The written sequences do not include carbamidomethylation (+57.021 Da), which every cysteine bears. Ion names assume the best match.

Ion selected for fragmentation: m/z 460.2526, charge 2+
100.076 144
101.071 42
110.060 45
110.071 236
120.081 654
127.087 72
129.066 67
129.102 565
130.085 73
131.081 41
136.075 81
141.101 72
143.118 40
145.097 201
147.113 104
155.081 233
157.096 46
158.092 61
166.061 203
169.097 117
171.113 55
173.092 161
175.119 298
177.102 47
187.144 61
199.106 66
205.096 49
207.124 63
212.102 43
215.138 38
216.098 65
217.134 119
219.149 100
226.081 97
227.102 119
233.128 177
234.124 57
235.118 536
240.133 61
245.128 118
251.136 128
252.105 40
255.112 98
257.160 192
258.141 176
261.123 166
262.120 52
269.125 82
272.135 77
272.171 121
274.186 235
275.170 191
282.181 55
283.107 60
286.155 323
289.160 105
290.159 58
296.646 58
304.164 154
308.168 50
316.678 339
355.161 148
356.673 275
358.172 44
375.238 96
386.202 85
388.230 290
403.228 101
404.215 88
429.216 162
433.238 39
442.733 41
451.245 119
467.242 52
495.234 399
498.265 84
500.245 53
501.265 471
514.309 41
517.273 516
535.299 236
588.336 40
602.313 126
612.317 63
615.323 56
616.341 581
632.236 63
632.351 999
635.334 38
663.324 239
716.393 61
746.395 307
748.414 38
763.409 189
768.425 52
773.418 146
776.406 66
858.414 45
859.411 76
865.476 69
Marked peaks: 120.081 = immonium F, 616.341 = y5, 129.102 = a1, 517.273 = b4, 286.155 = b2-H2O, 175.119 = y1, 274.186 = y2, 257.160 = y2-NH3, 763.409 = y6, 304.164 = b2, 451.245 = precursor-H2O²⁺, 403.228 = b3, 375.238 = a3, 386.202 = b3-NH3, 158.092 = y1-NH3, 500.245 = b4-NH3
Ranked matches:
1) K[+27.9949]FVNEVR: 0.60
2) [+27.9949]-KFVNEVR: 0.25
The fragments leave the site open.
Neutral mass: 918.491 Da

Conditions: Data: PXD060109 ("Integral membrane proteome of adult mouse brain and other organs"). Organism: Mus musculus. Membrane preparations extracted with 100 mM Na2CO3 pH 11, pellets solubilized in ComplexioLyte91, short SDS-PAGE, in-gel tryptic digestion; nanoLC C18 reversed-phase, LTQ Orbitrap XL (also Q Exactive HF-X), label-free quantification. Experimental condition: genotype: wild type; material: forebrain; extract: integral membrane fraction (carbonate-extracted); time: adult. Protein cleavage by trypsin.